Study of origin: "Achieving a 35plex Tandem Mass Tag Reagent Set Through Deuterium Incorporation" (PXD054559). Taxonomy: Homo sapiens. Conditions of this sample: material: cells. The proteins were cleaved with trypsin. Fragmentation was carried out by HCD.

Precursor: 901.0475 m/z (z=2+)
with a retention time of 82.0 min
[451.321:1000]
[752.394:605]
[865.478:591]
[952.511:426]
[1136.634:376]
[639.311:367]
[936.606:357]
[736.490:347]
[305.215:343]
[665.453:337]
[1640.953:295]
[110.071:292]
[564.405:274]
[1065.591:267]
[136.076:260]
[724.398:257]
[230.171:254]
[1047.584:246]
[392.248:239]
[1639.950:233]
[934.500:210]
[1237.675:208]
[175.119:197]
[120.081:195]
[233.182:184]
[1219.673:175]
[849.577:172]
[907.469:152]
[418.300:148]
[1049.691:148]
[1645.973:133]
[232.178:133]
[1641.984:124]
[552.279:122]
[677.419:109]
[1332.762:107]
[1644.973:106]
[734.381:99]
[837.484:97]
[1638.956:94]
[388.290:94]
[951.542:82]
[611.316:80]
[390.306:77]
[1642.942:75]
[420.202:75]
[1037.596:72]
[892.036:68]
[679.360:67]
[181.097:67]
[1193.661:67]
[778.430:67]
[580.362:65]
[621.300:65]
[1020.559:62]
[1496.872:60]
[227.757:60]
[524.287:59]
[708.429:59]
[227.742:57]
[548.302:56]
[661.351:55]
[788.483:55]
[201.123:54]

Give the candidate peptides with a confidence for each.
(tmtpro)-SC(cam)SLLSLATIK(tmtpro)
Conf.: fairly confident

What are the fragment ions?
internal SL = 201.123, cleaved tag = 305.215, b1 = 392.248, y1 = 451.321, a2 = 524.287, b2 = 552.279, y2 = 564.405, a3 = 611.316, b3-18 = 621.300, b3 = 639.311, y3 = 665.453, a4 = 724.398, b4-18 = 734.381, y4 = 736.490, b4 = 752.394, a5 = 837.484, y5 = 849.577, b5 = 865.478, prec-18^2 = 892.036, b6-18 = 934.500, y6 = 936.606, b6 = 952.511, a7 = 1037.596, b7-18 = 1047.584, y7 = 1049.691, b7 = 1065.591, b8 = 1136.634, b9-18 = 1219.673, b9 = 1237.675, b10-18 = 1332.762

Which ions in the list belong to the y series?
y1, y2, y3, y4, y5, y6 and y7.

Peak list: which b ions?
b1, b2, b3, b4, b5, b6, b7, b8 and b9.